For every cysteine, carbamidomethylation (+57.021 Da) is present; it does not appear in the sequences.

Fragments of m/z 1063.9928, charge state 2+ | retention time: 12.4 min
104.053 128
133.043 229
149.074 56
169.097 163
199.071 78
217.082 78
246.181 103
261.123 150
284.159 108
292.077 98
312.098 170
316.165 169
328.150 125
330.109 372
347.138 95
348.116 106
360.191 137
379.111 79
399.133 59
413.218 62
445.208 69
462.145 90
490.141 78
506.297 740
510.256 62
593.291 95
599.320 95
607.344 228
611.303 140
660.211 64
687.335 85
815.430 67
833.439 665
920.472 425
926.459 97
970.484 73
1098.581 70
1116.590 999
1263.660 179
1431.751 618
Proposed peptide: ESMCSTPAFPVSPETPYVK 99%
Modifications: only the fixed ones
Calculated mass: 2125.9700 Da
Mass error: +0.5 ppm
Explained intensity: 87%
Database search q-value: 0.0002
Residues the ladder does not order: E1-S2, M3-T6, P7-A8, P10-V11, P13-E14, P16-Y17, V18-K19
Peaks accounted for:
246.181: y2
506.297: y4
607.344: y5
833.439: y7
920.472: y8
1116.590: y10
1263.660: y11
1431.751: y13
217.082: b2
815.430: y7-H2O
1098.581: y10-H2O
199.071: b2-H2O
330.109: b3-H2O
490.141: b4-H2O
169.097: int PA
261.123: int PY
284.159: int PVS
292.077: int MC
316.165: int PAF
328.150: int PET
360.191: int PYV
379.111: int SMC
413.218: int PAFP
510.256: int PVSPE
599.320: int PAFPVS
611.303: int PVSPET
687.335: int PETPYV
104.053: imm. M
133.043: imm. C(cam)

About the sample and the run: Protein cleavage by trypsin. Source instrument: Orbitrap Fusion Lumos.